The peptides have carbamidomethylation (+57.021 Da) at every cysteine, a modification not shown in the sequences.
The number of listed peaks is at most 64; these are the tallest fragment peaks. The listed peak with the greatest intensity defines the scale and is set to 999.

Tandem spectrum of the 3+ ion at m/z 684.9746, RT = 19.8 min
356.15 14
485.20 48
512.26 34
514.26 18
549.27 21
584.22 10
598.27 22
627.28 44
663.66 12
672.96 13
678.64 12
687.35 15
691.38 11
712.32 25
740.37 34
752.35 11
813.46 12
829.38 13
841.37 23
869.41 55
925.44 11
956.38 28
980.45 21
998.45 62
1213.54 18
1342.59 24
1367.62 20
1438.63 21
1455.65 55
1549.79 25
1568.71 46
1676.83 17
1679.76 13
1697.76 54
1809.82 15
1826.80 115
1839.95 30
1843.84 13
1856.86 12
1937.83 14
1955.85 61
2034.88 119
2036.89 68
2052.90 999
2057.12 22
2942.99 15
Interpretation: PEEELNEDVEEIDHAER [confident, 99%]
Mods: none
Elemental formula: C84H129N23O37
Calculated monoisotopic mass: 2051.8920 Da
Precursor mass error: +4.9 ppm
From protein: Plasma membrane calcium-transporting ATPase 2 (Atp2b2, Q9R0K7)
Residues: 1060-1076
Neutral mass: 2051.902 Da
Cleavage: one end was not made by the enzyme
Peak identities:
y4	512.26
y5 +D	627.28
y6 +I	740.37
y7 +E	869.41
y8 +E	998.45
y9^2+ +V	549.27
y12 +NED	1455.65
y13 +L	1568.71
y14 +E	1697.76
y15 +E	1826.80
y16 +E	1955.85
b3 +PEE	356.15
b4 +E	485.20
b5 +L	598.27
b6 +N	712.32
b7 +E	841.37
b8 +D	956.38
y8-H2O	980.45
y12-NH3	1438.63
y14-H2O	1679.76
y16-H2O	1937.83
precursor	2052.90

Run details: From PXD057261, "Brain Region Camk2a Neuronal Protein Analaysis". The sample was taken from Mus musculus. Brain tissue sonicated in urea/SDS lysis buffer, lipid and nucleic acid removal, pre-clearing, enrichment of azide-labelled proteins on DBCO agarose beads, digestion, desalting; nanoElute C18 25 cm, 32 min gradient, timsTOF Pro DDA-PASEF. Recorded for this sample: extract: BONCAT-labelled protein enrichment (DBCO beads). Digestion protease: trypsin. The measurements were made on timsTOF Pro.